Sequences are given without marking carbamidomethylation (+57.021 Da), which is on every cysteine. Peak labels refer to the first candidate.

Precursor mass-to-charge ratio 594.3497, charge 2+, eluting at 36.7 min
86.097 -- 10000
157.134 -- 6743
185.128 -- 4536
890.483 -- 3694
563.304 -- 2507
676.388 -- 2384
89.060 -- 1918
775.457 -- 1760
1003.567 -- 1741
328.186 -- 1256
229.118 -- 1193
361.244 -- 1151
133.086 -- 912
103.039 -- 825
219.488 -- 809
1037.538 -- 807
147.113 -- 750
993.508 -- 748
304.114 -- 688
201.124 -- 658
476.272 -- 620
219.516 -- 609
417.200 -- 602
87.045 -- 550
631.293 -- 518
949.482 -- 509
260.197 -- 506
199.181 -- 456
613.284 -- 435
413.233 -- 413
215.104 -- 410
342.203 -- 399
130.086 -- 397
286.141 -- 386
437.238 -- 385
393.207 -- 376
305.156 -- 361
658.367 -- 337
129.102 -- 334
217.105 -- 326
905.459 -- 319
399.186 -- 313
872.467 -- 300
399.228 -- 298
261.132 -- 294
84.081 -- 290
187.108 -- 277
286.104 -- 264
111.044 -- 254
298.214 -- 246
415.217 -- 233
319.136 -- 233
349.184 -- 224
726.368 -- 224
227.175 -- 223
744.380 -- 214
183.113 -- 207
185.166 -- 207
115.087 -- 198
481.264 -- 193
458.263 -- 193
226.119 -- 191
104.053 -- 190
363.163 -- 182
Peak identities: Imm-K-NH3 84.081; Imm-L/I 86.097; y1-H2O+ 129.102; y1-NH3+ 130.086; y1+ 147.113; a2+ 157.134; internal IS-H2O 183.113; b2+ 185.128; internal DV-CO 187.108; internal LI-CO 199.181; internal IS 201.124; internal DV 215.104; internal LI 227.175; internal ID 229.118; y2+ 260.197; internal SDT-H2O 286.104; b3+ 298.214; internal SDT 304.114; internal IDV 328.186; internal LID 342.203; y3+ 361.244; internal DVIS 415.217; internal ISDT 417.200; y4-H2O+ 458.263; y4+ 476.272; y5+ 563.304; y6+ 676.388; y7+ 775.457; y8-H2O+ 872.467; y8+ 890.483; y9+ 1003.567
Best match: ALIDVISDTLK - very strong, 99%
Mods: none | Precursor mass error: +3.3 ppm | Intensity explained: 75% | Protein: Endoplasmin, putative (PF3D7_1222300, Q8I0V4) | Protein positions: 638-648 | Organism: Plasmodium falciparum | Neutral mass: 1186.685 Da | Order not shown by the fragments: A1-L2

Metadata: Material from Plasmodium falciparum 3D7 was analysed. Sample conditions: material: parasite lysate (asexual erythrocytic stages); genotype: GFP-expressing control; treatment: GFP-Trap immunoprecipitation; time: asynchronous culture; medium: RPMI 1640-albumax with human erythrocytes; extract: GFP-Trap eluate, in-gel tryptic digest. Proteins were cut into peptides with trypsin. Instrument: Q Exactive HF (fragmentation by HCD).